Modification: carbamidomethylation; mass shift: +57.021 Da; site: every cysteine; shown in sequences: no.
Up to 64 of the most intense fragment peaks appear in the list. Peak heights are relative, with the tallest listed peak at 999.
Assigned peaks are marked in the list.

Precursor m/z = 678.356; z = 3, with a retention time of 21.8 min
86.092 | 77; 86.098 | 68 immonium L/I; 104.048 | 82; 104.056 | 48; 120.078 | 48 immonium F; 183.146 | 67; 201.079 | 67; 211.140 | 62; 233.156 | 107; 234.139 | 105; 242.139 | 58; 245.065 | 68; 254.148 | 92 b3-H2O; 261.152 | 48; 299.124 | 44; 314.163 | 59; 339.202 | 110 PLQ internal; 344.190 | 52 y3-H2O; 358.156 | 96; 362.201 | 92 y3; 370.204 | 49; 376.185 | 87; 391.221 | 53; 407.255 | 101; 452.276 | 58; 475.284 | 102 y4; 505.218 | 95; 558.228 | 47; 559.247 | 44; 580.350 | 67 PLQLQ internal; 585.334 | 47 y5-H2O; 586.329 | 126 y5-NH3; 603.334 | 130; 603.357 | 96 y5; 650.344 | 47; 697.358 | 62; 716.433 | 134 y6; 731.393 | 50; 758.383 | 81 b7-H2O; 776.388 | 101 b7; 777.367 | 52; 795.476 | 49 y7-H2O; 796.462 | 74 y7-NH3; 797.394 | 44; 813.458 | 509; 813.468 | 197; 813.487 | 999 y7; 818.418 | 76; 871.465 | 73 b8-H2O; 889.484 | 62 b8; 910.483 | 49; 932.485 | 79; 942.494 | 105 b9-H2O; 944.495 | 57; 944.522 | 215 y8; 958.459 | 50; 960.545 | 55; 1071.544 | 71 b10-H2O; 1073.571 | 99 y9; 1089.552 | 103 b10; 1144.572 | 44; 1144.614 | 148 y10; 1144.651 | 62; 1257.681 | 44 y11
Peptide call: GTIFLDEIAEMPLQLQSK
Conf.: 50%
Could also be: GTIFLDEIAEMPIQLQSK, 50%
The sequence fits with Ile and with Leu.
Observed mass: 2032.046 Da

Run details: Experimental condition: organism: Helicobacter pylori. The peptides come from proteins digested with trypsin.